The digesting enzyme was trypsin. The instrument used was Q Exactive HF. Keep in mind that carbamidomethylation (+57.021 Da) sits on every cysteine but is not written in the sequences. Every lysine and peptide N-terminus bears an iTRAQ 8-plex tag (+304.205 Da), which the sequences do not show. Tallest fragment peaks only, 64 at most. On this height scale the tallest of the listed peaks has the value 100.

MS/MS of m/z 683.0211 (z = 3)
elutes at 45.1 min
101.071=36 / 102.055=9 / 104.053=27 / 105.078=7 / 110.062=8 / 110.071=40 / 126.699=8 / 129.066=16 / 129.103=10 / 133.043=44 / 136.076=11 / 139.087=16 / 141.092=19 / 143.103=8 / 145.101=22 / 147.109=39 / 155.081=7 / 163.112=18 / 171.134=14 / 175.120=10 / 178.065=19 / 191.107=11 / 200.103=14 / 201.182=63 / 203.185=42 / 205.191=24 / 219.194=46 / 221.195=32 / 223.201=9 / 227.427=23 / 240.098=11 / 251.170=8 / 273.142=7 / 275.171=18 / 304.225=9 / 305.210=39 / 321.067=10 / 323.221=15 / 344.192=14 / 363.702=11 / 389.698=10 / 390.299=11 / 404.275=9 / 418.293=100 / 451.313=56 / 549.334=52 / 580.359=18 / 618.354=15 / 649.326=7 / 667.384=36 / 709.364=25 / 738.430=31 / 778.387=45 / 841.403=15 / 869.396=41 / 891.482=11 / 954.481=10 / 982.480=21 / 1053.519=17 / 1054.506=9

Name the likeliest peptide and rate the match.
- LMCCLAQQASEK (secure)

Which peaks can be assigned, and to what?
* 418.29 = b1
* 451.31 = y1
* 549.33 = b2
* 133.04 = immonium C(cam)
* 869.40 = b4
* 305.21 = cleaved tag
* 667.38 = y3
* 101.07 = immonium Q
* 738.43 = y4
* 104.05 = immonium M
* 709.36 = b3
* 982.48 = b5
* 580.36 = y2
* 1053.52 = b6
* 841.40 = a4
* 390.30 = a1
* 954.48 = a5
* 102.06 = immonium E

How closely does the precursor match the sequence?
We calculate m/z 683.0247, so the error is -5.2 ppm.